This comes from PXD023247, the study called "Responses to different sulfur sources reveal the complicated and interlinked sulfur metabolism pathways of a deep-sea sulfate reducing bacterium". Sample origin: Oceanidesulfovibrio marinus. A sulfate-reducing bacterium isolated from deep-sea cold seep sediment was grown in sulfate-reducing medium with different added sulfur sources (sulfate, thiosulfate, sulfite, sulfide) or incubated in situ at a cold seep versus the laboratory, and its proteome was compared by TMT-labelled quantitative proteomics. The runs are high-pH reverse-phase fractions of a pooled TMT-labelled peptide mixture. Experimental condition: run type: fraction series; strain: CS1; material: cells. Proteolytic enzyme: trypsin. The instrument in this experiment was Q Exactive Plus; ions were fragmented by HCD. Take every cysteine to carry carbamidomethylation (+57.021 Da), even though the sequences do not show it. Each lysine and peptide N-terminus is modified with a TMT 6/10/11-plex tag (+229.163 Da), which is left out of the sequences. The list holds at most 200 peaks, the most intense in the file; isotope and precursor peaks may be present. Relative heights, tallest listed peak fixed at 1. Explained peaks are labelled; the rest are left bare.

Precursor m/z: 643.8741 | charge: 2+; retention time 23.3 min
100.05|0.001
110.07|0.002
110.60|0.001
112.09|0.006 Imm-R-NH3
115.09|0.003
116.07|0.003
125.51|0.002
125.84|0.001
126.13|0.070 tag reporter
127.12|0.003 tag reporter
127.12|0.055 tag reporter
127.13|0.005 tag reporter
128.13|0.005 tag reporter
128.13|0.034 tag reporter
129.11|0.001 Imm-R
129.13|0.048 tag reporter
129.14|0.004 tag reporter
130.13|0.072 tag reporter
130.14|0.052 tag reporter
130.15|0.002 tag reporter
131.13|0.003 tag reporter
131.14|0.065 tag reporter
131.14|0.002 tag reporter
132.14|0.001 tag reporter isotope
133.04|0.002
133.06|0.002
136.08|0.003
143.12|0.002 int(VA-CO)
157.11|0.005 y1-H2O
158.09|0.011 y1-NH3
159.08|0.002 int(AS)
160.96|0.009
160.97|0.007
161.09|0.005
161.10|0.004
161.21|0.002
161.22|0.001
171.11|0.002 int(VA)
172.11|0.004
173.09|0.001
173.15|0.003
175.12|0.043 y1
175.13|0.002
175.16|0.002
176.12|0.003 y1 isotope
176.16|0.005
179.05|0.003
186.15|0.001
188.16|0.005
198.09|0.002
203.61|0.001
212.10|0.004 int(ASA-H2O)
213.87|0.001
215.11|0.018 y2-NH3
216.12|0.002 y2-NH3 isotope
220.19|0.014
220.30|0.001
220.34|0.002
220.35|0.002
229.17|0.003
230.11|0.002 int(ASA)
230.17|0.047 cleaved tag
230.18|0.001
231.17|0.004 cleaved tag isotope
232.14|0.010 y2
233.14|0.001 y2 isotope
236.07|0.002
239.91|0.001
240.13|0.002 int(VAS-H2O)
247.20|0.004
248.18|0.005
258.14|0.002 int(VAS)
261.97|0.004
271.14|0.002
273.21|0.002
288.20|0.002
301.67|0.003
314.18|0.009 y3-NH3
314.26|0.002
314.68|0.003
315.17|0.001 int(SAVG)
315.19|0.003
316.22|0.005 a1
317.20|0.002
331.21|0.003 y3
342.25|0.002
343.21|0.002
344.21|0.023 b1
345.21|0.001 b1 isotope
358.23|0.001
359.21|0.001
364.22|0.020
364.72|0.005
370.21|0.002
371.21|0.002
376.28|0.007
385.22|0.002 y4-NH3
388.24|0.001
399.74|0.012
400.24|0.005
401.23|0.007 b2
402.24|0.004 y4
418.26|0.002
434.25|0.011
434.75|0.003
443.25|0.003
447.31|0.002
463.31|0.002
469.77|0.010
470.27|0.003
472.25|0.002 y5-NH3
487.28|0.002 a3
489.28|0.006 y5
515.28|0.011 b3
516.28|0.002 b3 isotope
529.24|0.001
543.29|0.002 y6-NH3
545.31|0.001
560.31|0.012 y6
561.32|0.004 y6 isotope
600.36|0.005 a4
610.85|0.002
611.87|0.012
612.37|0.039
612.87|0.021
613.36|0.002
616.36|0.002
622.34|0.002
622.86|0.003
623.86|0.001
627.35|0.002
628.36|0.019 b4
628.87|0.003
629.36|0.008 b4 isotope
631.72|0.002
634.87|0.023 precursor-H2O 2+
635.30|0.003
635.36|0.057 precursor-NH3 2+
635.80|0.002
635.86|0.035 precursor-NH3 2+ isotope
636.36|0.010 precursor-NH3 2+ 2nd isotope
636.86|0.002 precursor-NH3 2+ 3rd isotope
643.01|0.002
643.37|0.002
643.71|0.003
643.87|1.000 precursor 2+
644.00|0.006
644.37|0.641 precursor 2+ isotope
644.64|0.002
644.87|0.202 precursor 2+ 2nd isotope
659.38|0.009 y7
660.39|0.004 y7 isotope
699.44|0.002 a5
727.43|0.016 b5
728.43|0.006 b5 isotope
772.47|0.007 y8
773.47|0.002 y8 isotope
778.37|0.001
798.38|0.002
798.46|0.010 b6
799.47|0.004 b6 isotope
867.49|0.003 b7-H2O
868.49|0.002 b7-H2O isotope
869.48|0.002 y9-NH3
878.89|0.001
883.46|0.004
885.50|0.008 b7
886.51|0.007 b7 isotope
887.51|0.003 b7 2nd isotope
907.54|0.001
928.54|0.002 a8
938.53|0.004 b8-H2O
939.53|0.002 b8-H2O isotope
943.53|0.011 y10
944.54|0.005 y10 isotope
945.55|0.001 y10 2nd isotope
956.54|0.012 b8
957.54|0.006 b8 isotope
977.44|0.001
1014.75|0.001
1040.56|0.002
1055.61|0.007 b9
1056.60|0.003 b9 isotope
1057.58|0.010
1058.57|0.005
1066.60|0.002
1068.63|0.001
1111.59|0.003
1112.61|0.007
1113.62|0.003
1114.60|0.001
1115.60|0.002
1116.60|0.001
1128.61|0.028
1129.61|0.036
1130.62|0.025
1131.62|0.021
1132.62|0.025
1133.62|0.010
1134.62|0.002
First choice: NGNLVASAVGR
Estimated confidence: secure, 99%
Modifications: only the fixed ones
Chemical formula: C51[13C]4H96N17[15N]O17
Calculated monoisotopic mass: 1285.7305 Da
Explained intensity: 84%
Precursor neutral mass: 1285.734 Da
Residues whose order the peaks leave open: none